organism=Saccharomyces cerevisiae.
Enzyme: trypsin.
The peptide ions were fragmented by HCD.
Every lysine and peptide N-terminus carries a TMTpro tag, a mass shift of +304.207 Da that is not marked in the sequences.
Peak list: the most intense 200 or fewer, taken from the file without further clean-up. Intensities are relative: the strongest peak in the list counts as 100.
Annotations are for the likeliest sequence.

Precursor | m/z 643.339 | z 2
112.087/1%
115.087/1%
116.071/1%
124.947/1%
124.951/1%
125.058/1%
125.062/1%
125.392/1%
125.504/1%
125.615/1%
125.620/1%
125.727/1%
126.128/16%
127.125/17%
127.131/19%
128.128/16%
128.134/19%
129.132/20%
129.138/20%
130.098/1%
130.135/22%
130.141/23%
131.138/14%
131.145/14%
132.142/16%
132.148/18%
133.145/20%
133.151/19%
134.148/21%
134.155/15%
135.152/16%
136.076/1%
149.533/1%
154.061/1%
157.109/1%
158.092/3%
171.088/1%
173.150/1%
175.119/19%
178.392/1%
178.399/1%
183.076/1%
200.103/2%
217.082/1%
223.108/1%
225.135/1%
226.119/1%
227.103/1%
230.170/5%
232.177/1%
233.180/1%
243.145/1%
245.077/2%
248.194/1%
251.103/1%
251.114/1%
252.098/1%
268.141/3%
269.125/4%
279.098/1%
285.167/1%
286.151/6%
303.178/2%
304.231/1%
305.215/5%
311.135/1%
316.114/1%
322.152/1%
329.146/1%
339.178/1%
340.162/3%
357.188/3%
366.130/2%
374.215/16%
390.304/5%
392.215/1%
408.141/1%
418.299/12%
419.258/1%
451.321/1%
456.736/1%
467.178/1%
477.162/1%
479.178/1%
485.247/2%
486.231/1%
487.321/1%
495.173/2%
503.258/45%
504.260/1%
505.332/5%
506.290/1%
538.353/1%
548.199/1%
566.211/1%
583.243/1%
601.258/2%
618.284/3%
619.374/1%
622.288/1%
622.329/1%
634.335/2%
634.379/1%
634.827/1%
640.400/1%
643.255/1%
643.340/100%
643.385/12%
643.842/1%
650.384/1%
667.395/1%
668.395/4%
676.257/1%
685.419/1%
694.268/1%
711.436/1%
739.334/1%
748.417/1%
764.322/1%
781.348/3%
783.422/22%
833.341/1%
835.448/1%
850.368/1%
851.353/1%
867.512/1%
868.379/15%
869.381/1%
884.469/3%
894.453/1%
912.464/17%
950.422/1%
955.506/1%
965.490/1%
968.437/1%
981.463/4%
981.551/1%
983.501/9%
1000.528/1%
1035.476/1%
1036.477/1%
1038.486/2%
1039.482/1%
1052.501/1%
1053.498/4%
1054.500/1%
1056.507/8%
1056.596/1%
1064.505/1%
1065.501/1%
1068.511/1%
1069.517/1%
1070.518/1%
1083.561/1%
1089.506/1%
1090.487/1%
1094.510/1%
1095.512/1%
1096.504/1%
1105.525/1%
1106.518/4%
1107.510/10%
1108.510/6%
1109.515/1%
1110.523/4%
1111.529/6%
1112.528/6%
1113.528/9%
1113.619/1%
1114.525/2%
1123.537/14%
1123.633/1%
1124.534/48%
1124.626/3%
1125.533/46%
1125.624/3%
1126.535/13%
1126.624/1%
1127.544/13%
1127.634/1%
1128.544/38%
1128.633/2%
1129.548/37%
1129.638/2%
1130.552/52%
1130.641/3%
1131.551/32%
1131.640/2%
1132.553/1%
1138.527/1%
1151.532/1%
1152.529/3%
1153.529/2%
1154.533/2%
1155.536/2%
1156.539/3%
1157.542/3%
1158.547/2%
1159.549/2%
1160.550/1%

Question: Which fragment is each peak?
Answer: 175.12 y1 +R, 303.18 y2 +Q, 374.22 y3 +A, 503.26 y4 +E, 618.28 y5 +D, 781.35 y6 +Y, 868.38 y7 +S, 418.30 b1 +I, 505.33 b2 +S, 668.40 b3 +Y, 783.42 b4 +D, 912.46 b5 +E, 983.50 b6 +A, 157.11 y1-18, 158.09 y1-17, 285.17 y2-18, 286.15 y2-17, 357.19 y3-17, 485.25 y4-18, 486.23 y4-17, 601.26 y5-17, 764.32 y6-17, 850.37 y7-18, 851.35 y7-17, 487.32 b2-18, 650.38 b3-18, 894.45 b5-18, 965.49 b6-18, 390.30 a1, 640.40 a3, 884.47 a5, 955.51 a6, 634.34 prec-18^2, 634.83 prec-17^2, 643.34 prec^2, 311.14 EAQ-18 internal, 316.11 DEA internal, 329.15 EAQ internal, 366.13 SYD internal, 408.14 YDE internal, 479.18 YDEA internal, 495.17 SYDE internal, 112.09 R-17 immonium, 136.08 Y immonium, 305.22 whole tag, 126.13 reporter, 127.13 reporter, 127.13 reporter, 128.13 reporter, 128.13 reporter, 129.13 reporter, 129.14 reporter, 130.14 reporter, 130.14 reporter, 131.14 reporter, 131.15 reporter, 132.14 reporter, 132.15 reporter, 133.15 reporter, 133.15 reporter, 134.15 reporter, 134.16 reporter, 135.15 reporter, 504.26 y4+i, 643.84 prec^2+i, 869.38 y7+i

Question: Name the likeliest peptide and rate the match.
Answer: ISYDEAQR
P(correct): 99%

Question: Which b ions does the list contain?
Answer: b1, b2, b3, b4, b5 and b6.

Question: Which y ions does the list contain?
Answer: y1, y2, y3, y4, y5, y6 and y7.